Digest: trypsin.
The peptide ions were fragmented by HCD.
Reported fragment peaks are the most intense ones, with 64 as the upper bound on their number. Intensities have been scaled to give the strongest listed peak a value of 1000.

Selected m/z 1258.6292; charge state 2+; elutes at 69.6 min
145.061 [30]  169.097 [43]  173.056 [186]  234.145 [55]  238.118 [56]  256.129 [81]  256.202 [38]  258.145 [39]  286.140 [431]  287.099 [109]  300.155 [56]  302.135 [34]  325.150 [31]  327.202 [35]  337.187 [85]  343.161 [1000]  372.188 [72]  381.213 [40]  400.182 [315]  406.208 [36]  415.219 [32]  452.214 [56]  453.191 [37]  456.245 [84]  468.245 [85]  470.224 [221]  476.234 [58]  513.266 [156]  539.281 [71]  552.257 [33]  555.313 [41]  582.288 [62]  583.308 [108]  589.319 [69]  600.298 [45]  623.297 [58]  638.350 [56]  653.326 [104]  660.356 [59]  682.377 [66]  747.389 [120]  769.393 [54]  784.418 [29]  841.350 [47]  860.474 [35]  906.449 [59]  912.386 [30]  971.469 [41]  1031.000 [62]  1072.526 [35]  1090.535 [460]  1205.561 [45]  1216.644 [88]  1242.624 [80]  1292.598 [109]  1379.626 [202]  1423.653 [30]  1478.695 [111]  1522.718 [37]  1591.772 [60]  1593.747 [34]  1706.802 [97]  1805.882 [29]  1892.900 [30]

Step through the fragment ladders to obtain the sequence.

The precursor is at m/z 1258.6292, its charge is 2+, and its neutral mass is 2515.244 Da.

y-ion series, C-terminus onward, starting at 19.018 (water plus a proton):
y2 234.145: +215.127 = a gap, perhaps K + S
y3 381.213: +147.068 = F
y4 468.245: +87.032 = S
y5 539.281: +71.036 = A
y6 638.350: +99.069 = V
y7 769.393: +131.043 = M
y8 906.449: +137.056 = H
y10 1090.535: +184.086 = a gap, perhaps P + S
y11 1205.561: +115.026 = D
y12 1292.598: +87.037 = S
y13 1379.626: +87.028 = S
y14 1478.695: +99.069 = V
y15 1591.772: +113.077 = L/I
y16 1706.802: +115.030 = D
y17 1805.882: +99.080 = V
y18 1892.900: +87.018 = S
Difference between MH+ and the last y ion: 623.35 = an open gap

b series, N-terminal residue first, counted from a proton (1.007):
b ion 173.056: +172.049 = a gap, perhaps D + G
b ion 286.140: +113.084 = L/I
b ion 343.161: +57.021 = G
b ion 456.245: +113.084 = L/I

b 456.245 plus y 1892.900 differs from the neutral mass plus two protons by 168.11 = an open gap

That gives <gap 172.049>LGL<gap 168.11>SVDLVSSD<gap 184.086>HMVASF<gap 215.127>; these steps do not settle the rest. Any L could be I.

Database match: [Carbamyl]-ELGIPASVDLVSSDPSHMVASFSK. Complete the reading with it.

172.049: [Carbamyl]-E, 172.048 by calculation
168.11: PA, 168.090 by calculation
184.086: PS, 184.085 by calculation
215.127: SK, 215.127 by calculation
Peptide mass: 2515.226 Da (calculated).

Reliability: fairly high, 90%
Identified fragments: {"234.145": "y2", "381.213": "y3", "468.245": "y4", "539.281": "y5", "638.350": "y6", "769.393": "y7", "906.449": "y8", "1090.535": "y10", "1205.561": "y11", "1292.598": "y12", "1379.626": "y13", "1478.695": "y14", "1591.772": "y15", "1706.802": "y16", "1805.882": "y17", "1892.900": "y18", "1031.000": "y20^2", "173.056": "b1", "286.140": "b2", "343.161": "b3", "456.245": "b4", "1072.526": "y10-H2O", "325.150": "b3-H2O", "145.061": "a1", "258.145": "a2", "169.097": "int PA", "238.118": "int PAS-H2O", "256.129": "int PAS", "302.135": "int SVD", "415.219": "int SVDL", "453.191": "int PSHM", "470.224": "int PASVD", "552.257": "int PSHMV", "583.308": "int PASVDL", "623.297": "int PSHMVA"}